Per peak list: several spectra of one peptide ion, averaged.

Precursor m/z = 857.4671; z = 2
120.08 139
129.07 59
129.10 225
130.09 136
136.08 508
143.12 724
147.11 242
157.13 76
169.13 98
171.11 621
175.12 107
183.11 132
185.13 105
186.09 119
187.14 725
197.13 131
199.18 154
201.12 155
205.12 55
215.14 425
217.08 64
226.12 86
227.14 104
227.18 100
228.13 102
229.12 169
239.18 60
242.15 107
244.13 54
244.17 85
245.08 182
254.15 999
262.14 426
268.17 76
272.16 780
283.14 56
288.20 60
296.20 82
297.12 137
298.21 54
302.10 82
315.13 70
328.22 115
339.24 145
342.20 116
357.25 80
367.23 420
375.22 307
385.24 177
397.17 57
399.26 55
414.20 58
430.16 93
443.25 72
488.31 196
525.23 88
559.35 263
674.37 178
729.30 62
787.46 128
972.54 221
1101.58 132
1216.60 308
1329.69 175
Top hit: AVTLLDEGQLDALLDK
Estimated probability: 0.99
Stretches of unproven order: A1-V2, G8-Q9
Ion assignments: 129.10 is y1-18; 130.09 is y1-17; 143.12 is a2; 147.11 is y1; 157.13 is int(AL-28); 171.11 is b2; 183.11 is int(VT-18); 185.13 is int(AL); 186.09 is int(GQ); 187.14 is int(TL-28); 197.13 is int(TL-18); 199.18 is int(LL-28); 201.12 is int(VT); 215.14 is int(TL); 217.08 is int(DE-28); 227.18 is int(LL); 229.12 is int(LD); 242.15 is int(QL); 244.13 is y2-18; 244.17 is a3; 245.08 is int(DE); 254.15 is b3-18; 262.14 is y2; 272.16 is b3; 297.12 is int(EGQ-18); 298.21 is int(ALL); 302.10 is int(DEG); 315.13 is int(EGQ); 328.22 is int(TLL); 342.20 is int(LLD); 357.25 is a4; 367.23 is b4-18; 375.22 is y3; 385.24 is b4; 414.20 is int(GQLD); 430.16 is int(DEGQ); 443.25 is int(TLLD); 488.31 is y4; 559.35 is y5; 674.37 is y6; 787.46 is y7; 972.54 is y9; 1101.58 is y10; 1216.60 is y11; 1329.69 is y12

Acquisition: Source organism: Escherichia coli. Fragmentation mode: HCD.